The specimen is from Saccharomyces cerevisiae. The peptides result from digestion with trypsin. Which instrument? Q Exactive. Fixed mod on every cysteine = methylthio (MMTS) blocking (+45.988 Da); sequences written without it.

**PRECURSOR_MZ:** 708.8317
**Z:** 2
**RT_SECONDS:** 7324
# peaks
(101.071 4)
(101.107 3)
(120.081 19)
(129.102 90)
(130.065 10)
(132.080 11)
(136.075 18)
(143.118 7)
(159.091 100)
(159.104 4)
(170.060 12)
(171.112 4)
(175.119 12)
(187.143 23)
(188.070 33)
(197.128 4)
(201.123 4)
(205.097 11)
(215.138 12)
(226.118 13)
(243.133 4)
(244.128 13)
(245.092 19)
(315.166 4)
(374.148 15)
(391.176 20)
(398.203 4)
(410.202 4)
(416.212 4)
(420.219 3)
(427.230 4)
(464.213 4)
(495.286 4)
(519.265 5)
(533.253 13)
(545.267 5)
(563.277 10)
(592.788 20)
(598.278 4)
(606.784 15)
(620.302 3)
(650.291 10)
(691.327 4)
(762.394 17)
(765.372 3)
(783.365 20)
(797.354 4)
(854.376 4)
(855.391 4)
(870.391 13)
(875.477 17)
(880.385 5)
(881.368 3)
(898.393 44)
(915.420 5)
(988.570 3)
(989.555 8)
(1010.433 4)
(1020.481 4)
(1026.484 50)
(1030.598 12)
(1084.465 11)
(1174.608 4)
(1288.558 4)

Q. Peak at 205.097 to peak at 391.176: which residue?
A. The peaks are 186.079 apart, matching tryptophan (W) with residue mass 186.079.

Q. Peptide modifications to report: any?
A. No reportable modification.

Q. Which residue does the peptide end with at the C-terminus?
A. Tryptophan [W].

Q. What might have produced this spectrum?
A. KGETFGYDKWW, probability 0.99

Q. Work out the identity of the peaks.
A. [(205.097, "y1"), (391.176, "y2"), (519.265, "y3"), (797.354, "y5"), (854.376, "y6"), (1288.558, "y10"), (315.166, "b3"), (416.212, "b4"), (563.277, "b5"), (620.302, "b6"), (783.365, "b7"), (898.393, "b8"), (1026.484, "b9"), (606.784, "b10++"), (398.203, "b4-H2O"), (545.267, "b5-H2O"), (880.385, "b8-H2O"), (881.368, "b8-NH3"), (598.278, "b10-NH3++"), (101.107, "a1"), (870.391, "a8"), (244.128, "int(DK)"), (464.213, "int(GYDK)"), (120.081, "immonium F"), (136.075, "immonium Y"), (159.091, "immonium W")]

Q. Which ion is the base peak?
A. The peak at m/z 159.091 is the ion immonium W, which here means the immonium ion of tryptophan.

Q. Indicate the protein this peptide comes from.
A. Oligopeptide transporter 1 (OPT1, P40897), residues 789 to 799.

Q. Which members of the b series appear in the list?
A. b3, b4, b5, b6, b7, b8, b9 and b10.

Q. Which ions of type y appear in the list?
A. y1, y2, y3, y5, y6 and y10.